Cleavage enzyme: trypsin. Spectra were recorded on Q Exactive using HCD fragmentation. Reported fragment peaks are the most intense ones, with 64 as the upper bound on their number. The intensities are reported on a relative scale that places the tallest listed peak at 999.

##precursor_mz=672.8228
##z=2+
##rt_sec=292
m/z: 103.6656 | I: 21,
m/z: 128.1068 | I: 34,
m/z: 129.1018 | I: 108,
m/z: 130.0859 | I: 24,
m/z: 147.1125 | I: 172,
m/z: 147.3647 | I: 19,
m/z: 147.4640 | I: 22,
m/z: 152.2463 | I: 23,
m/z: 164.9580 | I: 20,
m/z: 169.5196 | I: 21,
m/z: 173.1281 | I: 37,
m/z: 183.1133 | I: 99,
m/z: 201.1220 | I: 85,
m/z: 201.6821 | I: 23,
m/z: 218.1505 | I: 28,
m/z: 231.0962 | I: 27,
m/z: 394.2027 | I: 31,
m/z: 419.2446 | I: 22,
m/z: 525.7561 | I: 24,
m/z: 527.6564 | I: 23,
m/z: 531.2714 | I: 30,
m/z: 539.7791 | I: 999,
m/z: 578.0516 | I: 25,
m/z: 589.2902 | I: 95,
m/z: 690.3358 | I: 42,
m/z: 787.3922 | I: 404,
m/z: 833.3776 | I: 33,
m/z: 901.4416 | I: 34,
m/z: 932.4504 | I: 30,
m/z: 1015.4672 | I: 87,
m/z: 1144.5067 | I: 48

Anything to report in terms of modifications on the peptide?
No modifications to list.

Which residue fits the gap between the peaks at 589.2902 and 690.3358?
The separation is 101.0456, consistent with threonine (T) at residue mass 101.0477.

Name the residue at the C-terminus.
That is lysine (K).

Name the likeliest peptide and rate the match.
VTEGGNPTGGEGAAK 99%

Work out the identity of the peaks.
| m/z | ion |
|---|---|
| 129.1018 | y1-H2O |
| 130.0859 | y1-NH3 |
| 147.1125 | y1 |
| 173.1281 | a2 |
| 183.1133 | b2-H2O |
| 201.1220 | b2 |
| 218.1505 | y2 |
| 231.0962 | int(TE) |
| 394.2027 | y9++ |
| 589.2902 | y7 |
| 690.3358 | y8 |
| 787.3922 | y9 |
| 901.4416 | y10 |
| 1015.4672 | y12 |
| 1144.5067 | y13 |

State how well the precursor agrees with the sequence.
The mass error is -0.5 ppm, as the calculated m/z is 672.8231.